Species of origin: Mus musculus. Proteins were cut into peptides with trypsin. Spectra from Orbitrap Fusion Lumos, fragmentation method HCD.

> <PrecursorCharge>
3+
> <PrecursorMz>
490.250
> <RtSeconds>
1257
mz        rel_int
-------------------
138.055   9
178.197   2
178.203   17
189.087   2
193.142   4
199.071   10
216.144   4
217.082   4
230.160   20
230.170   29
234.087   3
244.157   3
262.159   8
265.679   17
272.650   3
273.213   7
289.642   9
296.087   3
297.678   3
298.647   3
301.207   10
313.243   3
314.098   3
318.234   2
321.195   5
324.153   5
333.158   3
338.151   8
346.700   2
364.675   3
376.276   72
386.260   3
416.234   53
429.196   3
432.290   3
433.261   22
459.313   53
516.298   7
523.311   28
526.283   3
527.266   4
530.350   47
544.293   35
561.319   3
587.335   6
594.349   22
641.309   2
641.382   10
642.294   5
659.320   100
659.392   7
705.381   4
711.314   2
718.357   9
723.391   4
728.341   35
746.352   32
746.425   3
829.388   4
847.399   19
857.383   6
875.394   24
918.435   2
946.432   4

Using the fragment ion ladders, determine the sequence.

The uncharged mass of the precursor at m/z 490.250 (3+) is 1467.728 Da.

The y-ion series, read from the C-terminus, with a start of 19.018 (water plus a proton):
y1 376.276: +357.258 = K(+229.16)
y2 523.311: +147.035 = M(+15.99)
y3 594.349: +71.038 = A
y4 723.391: +129.042 = E
Between the last y ion and the whole peptide (MH+): 745.34 = a gap of unknown composition

Reading the b ions from the N-terminus, with a proton (1.007) as the start:
b1 301.207: +300.200 = A with the terminal +229.16
b2 416.234: +115.027 = D
b3 544.293: +128.059 = Q
b4 659.320: +115.027 = D
b5 746.352: +87.032 = S
b6 875.394: +129.042 = E
b7 946.432: +71.038 = A
Final b -> MH+ less water: 504.29 = a gap that fits K(+229.16) + M(+15.99) (order open)

(tmt)-ADQDSEAM(ox)K(tmt), calculated mass 1467.728 Da, is the peptide that was matched.

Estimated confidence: confident, 99%
Peaks accounted for: {"internal SE-CO": 189.087, "internal SE-H2O": 199.071, "internal SE": 217.082, "y2-CH4SO(2+)": 230.160, "intact tag": 230.170, "y2(2+)": 262.159, "y3-CH4SO(2+)": 265.679, "a1": 273.213, "y3(2+)": 297.678, "b1": 301.207, "y1": 376.276, "b2": 416.234, "y2-CH4SO": 459.313, "a3": 516.298, "y2": 523.311, "b3-H2O": 526.283, "y3-CH4SO": 530.350, "b3": 544.293, "y3": 594.349, "b4-H2O": 641.309, "b4-NH3": 642.294, "b4": 659.320, "y4-CH4SO": 659.392, "y4-H2O": 705.381, "a5": 718.357, "y4": 723.391, "b5-H2O": 728.341, "b5": 746.352, "y5-CH4SO": 746.425, "a6": 847.399, "b6-H2O": 857.383, "b6": 875.394, "a7": 918.435, "b7": 946.432}